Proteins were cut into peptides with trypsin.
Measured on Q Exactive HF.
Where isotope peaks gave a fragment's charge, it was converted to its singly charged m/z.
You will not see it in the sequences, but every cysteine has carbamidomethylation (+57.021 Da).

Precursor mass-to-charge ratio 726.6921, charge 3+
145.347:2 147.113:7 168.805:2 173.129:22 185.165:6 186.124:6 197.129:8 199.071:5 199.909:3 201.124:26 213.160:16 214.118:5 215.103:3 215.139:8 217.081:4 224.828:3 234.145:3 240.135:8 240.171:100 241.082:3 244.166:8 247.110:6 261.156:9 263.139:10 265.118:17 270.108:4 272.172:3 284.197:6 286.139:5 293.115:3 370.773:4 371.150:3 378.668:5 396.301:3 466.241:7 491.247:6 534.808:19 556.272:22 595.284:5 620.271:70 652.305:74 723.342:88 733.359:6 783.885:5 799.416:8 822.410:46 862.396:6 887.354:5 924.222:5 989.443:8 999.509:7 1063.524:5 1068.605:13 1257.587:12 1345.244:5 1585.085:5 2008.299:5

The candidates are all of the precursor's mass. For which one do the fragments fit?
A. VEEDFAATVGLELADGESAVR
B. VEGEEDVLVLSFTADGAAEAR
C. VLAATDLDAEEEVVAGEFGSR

Best fit: C
Matched ions (b and y): 1 for A, 1 for B and 10 for C.

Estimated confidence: 99%
Fragment assignments: 466.24 -> y4, 595.28 -> y5, 652.31 -> y6, 723.34 -> y7, 822.41 -> y8, 213.16 -> b2, 284.20 -> b3, 799.42 -> b8, 999.51 -> b10, 1257.59 -> b12, 185.17 -> a2